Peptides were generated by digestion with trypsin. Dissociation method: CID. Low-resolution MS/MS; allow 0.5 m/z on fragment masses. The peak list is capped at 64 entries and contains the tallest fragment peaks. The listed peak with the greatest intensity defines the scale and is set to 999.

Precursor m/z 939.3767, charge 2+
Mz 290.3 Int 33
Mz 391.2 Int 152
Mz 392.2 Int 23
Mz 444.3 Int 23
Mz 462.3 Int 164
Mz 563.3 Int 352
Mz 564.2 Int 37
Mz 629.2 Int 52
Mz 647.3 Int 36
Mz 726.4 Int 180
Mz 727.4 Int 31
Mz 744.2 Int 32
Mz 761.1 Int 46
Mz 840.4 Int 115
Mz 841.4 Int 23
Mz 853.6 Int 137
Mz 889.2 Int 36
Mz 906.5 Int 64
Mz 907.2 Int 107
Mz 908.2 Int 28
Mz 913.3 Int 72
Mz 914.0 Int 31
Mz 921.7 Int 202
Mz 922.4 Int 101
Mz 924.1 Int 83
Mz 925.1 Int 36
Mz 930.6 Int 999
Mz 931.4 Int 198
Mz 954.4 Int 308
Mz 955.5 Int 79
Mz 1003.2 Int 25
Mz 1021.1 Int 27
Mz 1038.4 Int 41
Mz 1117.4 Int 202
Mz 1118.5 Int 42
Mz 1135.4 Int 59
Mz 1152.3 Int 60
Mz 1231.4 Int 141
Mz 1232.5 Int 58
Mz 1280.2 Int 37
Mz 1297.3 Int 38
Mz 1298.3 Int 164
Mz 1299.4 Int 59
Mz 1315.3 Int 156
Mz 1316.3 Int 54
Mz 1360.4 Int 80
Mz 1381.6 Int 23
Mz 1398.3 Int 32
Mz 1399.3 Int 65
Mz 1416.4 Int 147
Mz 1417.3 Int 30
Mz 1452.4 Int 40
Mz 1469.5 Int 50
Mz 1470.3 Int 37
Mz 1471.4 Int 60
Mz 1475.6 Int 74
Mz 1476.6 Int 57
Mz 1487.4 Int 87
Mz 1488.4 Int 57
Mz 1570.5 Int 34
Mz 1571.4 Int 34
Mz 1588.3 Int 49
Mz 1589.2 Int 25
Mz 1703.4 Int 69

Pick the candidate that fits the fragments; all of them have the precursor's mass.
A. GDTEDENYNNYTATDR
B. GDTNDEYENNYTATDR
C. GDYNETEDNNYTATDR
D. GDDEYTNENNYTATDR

A
The b and y ions that match come to 22 for A, 16 for B, 17 for C and 17 for D.

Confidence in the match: confident
Matched peaks: 930.6 is precursor-H2O++ | 563.3 is y5 | 954.4 is y8 | 1117.4 is y9 | 726.4 is y6 | 1298.3 is b11-NH3 | 462.3 is y4 | 1315.3 is b11 | 391.2 is y3 | 1416.4 is b12 | 1231.4 is y10 | 853.6 is y14++ | 840.4 is y7 | 907.2 is b8-NH3 | 1487.4 is b13 | 924.1 is b8 | 1360.4 is y11 | 955.5 is y8 iso1 | 1475.6 is y12 | 1703.4 is b15 | 1152.3 is b10 | 1299.4 is b11-NH3 iso1 | 1135.4 is b10-NH3 | 1232.5 is y10 iso1 | 1488.4 is b13 iso1 | 1476.6 is y12 iso1 | 1316.3 is b11 iso1 | 629.2 is b6-H2O | 1469.5 is b13-H2O | 761.1 is b7 | 1118.5 is y9 iso1 | 1038.4 is b9 | 1297.3 is b11-H2O | 564.2 is y5 iso1 | 925.1 is b8 iso1 | 647.3 is b6 | 1570.5 is b14-H2O | 290.3 is y2 | 1398.3 is b12-H2O | 744.2 is b7-NH3 | 727.4 is y6 iso1 | 1417.3 is b12 iso1 | 908.2 is b8-NH3 iso1 | 392.2 is y3 iso1 | 841.4 is y7 iso1 | 444.3 is y4-H2O